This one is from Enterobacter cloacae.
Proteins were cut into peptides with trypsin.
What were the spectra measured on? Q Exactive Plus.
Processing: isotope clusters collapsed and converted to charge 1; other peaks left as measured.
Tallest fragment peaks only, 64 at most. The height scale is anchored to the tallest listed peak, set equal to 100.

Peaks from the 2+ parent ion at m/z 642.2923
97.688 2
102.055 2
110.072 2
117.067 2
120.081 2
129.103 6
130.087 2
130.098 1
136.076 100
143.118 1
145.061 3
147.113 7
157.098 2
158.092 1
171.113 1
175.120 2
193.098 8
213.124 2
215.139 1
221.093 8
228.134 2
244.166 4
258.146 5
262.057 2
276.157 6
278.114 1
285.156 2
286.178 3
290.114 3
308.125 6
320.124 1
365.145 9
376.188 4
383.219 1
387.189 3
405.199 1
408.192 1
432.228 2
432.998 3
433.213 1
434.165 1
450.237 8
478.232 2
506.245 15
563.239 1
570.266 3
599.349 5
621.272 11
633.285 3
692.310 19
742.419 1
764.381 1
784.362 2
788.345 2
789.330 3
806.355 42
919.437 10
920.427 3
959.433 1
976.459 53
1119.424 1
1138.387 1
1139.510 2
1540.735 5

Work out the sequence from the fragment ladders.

The neutral mass calculated from the precursor m/z 642.2923 and charge 2+ is 1282.570 Da.

y series from the C-terminal end, starting value H2O + H+ (19.018):
y1 147.113: +128.095 = K
y2 276.157: +129.044 = E
y3 405.199: +129.042 = E
y4 506.245: +101.046 = T
y5 621.272: +115.027 = D
y6 692.310: +71.038 = A
y7 806.355: +114.045 = N
y8 919.437: +113.082 = L/I
y9 976.459: +57.022 = G
Delta mass, final y ion to intact peptide (MH+): 307.12 = perhaps C(+57.02) + F (order unknown)

b ions in order from the N-terminus, measured from a proton (1.007):
b2 145.061: +144.054 = perhaps G + S (order unknown)
b3 308.125: +163.064 = Y
b4 365.145: +57.020 = G
b5 478.232: +113.087 = L/I

That gives {144.054}YGLNADTEEK; these steps do not settle the rest. L stands for leucine or isoleucine, which have the same mass.

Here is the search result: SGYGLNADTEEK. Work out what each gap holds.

144.054: SG, 144.053 by calculation
Total: 1282.568 Da calculated, 1282.570 Da from the precursor.

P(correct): 0.99
What each peak is:
  102.055 immonium E
  117.067 a2
  129.103 y1-H2O
  130.087 y1-NH3
  136.076 immonium Y
  143.118 internal GL-CO
  145.061 b2
  147.113 y1
  171.113 internal GL
  193.098 internal GY-CO
  221.093 internal GY
  228.134 internal LN
  258.146 y2-H2O
  276.157 y2
  278.114 internal GYG
  285.156 internal GLN
  290.114 b3-H2O
  308.125 b3
  365.145 b4
  387.189 y3-H2O
  405.199 y3
  450.237 a5
  478.232 b5
  506.245 y4
  570.266 y10++
  621.272 y5
  633.285 prec-H2O++
  692.310 y6
  788.345 y7-H2O
  789.330 y7-NH3
  806.355 y7
  919.437 y8
  959.433 y9-NH3
  976.459 y9